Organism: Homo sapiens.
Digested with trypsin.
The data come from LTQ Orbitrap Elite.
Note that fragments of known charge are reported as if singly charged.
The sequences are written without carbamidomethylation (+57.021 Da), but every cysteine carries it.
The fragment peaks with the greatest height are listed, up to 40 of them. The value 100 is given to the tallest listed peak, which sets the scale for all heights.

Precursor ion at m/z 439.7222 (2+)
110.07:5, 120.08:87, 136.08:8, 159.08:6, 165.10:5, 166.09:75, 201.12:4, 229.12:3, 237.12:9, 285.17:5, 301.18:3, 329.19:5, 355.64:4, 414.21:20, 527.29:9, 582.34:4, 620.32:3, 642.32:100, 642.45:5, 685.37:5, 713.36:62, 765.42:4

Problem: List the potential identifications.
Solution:
* RQELDAF: 0.98

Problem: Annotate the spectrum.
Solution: 642.32 = b5; 120.08 = imm. F; 166.09 = y1; 713.36 = b6; 414.21 = b3; 237.12 = y2; 527.29 = b4; 685.37 = a6; 285.17 = b2; 201.12 = internal LD-CO; 229.12 = internal LD

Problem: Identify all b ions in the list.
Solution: b2, b3, b4, b5 and b6.

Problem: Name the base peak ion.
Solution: Ion: b5. m/z: 642.32. Corresponds to the first 5 residues (RQELD), charge 1+.

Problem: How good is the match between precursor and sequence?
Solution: Since the calculated m/z is 439.7220, the error works out to +0.5 ppm.